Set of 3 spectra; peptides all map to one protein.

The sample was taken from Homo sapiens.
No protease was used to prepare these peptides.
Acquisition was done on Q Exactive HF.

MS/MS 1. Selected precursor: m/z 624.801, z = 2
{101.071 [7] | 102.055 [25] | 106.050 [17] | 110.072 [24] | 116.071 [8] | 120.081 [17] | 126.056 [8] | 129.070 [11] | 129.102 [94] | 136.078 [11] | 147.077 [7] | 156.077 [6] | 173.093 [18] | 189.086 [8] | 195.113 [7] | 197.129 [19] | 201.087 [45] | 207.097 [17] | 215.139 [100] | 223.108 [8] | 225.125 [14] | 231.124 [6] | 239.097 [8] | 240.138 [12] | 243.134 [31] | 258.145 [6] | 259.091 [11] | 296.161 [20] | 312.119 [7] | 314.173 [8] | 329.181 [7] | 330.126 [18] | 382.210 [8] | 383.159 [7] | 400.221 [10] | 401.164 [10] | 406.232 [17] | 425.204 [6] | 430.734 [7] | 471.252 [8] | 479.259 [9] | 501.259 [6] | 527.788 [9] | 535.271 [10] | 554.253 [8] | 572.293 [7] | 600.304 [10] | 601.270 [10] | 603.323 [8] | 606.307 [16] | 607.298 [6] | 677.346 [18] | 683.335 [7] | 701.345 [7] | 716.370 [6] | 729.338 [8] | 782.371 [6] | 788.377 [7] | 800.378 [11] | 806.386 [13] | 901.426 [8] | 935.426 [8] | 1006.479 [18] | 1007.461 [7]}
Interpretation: EIAEEAAEKATS
Confidence: firm
Labelled peaks: {"102.055": "a1+", "106.050": "y1+", "173.093": "internal-AT", "189.086": "y2-H2O+", "201.087": "internal-AE", "207.097": "y2+", "215.139": "a2+", "225.125": "b2-H2O+", "243.134": "b2+", "258.145": "internal-EK", "259.091": "internal-EE", "296.161": "b3-H2O+", "312.119": "internal-AEE-H2O", "314.173": "b3+", "329.181": "internal-AEK", "330.126": "internal-AEE", "400.221": "internal-AAEK", "401.164": "internal-AEEA", "406.232": "y4+", "425.204": "b4-H2O+", "535.271": "y5+", "554.253": "b5-H2O+", "606.307": "y6+", "677.346": "y7+", "788.377": "y8-H2O+", "806.386": "y8+", "935.426": "y9+", "1006.479": "y10+"}

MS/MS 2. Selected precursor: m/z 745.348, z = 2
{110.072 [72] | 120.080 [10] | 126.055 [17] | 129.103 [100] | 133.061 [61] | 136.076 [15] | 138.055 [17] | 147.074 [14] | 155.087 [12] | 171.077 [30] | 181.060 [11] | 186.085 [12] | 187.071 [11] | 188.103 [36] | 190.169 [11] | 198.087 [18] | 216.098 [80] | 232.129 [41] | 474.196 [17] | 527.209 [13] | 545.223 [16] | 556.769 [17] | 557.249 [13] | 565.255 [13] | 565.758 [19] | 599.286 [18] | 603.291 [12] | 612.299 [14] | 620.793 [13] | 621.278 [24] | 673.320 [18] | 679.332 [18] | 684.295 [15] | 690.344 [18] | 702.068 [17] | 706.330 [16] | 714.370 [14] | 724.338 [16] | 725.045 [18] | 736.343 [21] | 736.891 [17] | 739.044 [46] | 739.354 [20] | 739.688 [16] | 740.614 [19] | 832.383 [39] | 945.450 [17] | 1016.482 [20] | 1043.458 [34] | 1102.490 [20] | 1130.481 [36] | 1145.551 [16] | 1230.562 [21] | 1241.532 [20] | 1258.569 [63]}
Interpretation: NTEEAIRDNSQVN
Confidence: firm
Labelled peaks: {"133.061": "y1+", "188.103": "a2+", "198.087": "b2-H2O+", "216.098": "b2+", "232.129": "y2+", "527.209": "b5-H2O+", "545.223": "b5+", "557.249": "b10-NH3++", "565.758": "b10++", "620.793": "b11-H2O++", "621.278": "b11-NH3++", "679.332": "b12++", "736.343": "prec-H2O++", "832.383": "y7+", "1043.458": "b9+", "1145.551": "y10+", "1241.532": "b11-NH3+", "1258.569": "b11+"}

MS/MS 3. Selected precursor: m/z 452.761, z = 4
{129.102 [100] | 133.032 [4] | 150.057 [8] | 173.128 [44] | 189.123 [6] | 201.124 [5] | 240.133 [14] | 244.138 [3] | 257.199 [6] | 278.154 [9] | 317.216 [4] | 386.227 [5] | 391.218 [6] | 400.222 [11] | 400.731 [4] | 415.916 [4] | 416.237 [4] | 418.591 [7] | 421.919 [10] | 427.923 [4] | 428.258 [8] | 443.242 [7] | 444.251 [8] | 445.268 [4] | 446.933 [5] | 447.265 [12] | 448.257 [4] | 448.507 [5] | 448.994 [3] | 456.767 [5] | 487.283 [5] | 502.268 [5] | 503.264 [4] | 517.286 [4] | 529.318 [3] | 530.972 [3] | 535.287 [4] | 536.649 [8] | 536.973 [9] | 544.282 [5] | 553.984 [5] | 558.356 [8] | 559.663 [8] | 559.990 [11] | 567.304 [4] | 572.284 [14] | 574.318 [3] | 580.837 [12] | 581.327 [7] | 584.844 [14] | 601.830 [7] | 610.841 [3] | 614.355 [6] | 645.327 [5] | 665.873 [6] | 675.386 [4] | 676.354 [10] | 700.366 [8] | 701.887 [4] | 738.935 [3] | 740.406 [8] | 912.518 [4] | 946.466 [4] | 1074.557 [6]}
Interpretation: SLKKAFSRQNIEKKM
Confidence: firm
Labelled peaks: {"150.057": "y1+", "173.128": "a2+", "201.124": "b2+", "278.154": "y2+", "448.257": "prec-H2O++++", "448.507": "prec-NH3++++", "517.286": "y4-H2O+", "535.287": "y4+", "536.649": "y13+++", "567.304": "y9++", "580.837": "b10++", "676.354": "y11++", "701.887": "b12++", "740.406": "y12++"}

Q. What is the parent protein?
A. Caveolae-associated protein 2 (CAVIN2, O95810).

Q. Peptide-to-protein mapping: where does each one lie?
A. NTEEAIRDNSQVN (42-54), SLKKAFSRQNIEKKM (241-255), EIAEEAAEKATS (350-361).

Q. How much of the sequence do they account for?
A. Together they cover 40 out of 425 residues (9%).